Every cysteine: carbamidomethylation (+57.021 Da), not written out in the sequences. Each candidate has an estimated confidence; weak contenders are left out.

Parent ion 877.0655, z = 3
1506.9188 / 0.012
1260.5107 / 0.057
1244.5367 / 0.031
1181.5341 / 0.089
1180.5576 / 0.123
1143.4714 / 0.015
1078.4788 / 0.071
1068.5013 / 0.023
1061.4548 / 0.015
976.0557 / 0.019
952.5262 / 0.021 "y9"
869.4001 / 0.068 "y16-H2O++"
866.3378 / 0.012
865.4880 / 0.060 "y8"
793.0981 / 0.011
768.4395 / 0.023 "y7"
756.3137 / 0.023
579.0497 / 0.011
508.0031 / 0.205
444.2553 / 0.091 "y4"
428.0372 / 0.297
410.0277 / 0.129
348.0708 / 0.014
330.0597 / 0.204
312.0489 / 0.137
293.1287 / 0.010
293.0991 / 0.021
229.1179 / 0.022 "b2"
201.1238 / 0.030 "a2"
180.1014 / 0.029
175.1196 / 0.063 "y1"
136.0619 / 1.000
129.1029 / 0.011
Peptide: DLGEVSGESCQASNQDSPPNIPTAR
How sure: fairly confident
Modified residues: only the fixed ones
Elemental formula: C105H169N33O44S
Theoretical neutral mass: 2628.1722 Da
Explained intensity: 13%
Bond coverage: 6 of 24
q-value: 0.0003
Order not fixed by the main ion series: D1-L2, G3-D16, P19-I21, P22-A24

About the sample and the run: Phosphopeptide enrichment by HAMMOC; proteomics LC-MS/MS processed with MaxQuant. Digestion: trypsin.